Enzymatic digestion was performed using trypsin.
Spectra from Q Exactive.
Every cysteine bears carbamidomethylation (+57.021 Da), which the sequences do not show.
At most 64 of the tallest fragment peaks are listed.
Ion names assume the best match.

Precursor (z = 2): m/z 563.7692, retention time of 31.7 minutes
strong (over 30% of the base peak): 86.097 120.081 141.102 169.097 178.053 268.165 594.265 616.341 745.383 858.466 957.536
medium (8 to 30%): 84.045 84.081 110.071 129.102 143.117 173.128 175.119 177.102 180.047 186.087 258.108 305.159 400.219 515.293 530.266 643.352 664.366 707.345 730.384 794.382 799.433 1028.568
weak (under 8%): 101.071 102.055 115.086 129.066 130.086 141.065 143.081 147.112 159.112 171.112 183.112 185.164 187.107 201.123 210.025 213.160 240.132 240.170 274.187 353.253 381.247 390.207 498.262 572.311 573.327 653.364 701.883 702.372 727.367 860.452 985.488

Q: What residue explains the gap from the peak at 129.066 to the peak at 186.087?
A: A residue mass of 57.021, that of glycine (G), matches the observed gap of 57.021.

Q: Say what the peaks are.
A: {"175.12": "y1 +R", "390.21": "y3 +SQ", "594.27": "y5 +GM[+15.9949]", "707.35": "y6 +L", "794.38": "y7 +S", "129.07": "b2 +AG", "186.09": "b3 +G", "530.27": "y5-CH4SO", "643.35": "y6-CH4SO", "730.38": "y7-CH4SO", "101.07": "a2", "84.05": "immonium Q-NH3", "86.10": "immonium L/I", "120.08": "immonium F"}

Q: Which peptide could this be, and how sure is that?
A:
1. AGGFSLGM[+15.9949]SQR, probability 0.99
Probably mixed in: AADAPEIGEVR, charge 2, m/z 564.29; its peaks: b2 143.08, b3 258.11, y2 274.19, y6 702.37, y7 799.43, y9 985.49